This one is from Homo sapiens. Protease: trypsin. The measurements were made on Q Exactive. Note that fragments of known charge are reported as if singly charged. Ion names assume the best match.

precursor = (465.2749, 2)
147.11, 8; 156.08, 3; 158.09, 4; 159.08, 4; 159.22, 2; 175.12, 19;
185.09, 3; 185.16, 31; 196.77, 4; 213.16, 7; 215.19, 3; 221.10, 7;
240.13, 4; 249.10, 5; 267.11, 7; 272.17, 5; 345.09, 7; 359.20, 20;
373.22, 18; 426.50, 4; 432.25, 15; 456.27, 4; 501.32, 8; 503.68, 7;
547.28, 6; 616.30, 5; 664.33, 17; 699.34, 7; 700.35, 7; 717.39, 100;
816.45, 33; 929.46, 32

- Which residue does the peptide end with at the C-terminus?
  Arginine, symbol R.

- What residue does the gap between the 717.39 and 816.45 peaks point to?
  The difference is 99.06, which corresponds to valine (V), residue mass 99.07.

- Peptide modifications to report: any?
  No, there is none to report.

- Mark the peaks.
  175.12	y1 +R
373.22	y3 +PT
501.32	y4 +K
717.39	y6 +SE
359.20	y6(2+)
816.45	y7 +V
213.16	b2 +IV
158.09	y1-NH3
185.16	a2
456.27	precursor-H2O(2+)

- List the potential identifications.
  IVSEKPTR
Confidence: 98%

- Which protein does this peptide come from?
  Coiled-coil domain-containing protein 9B (CCDC9B, Q6ZUT6), residues 177 to 184.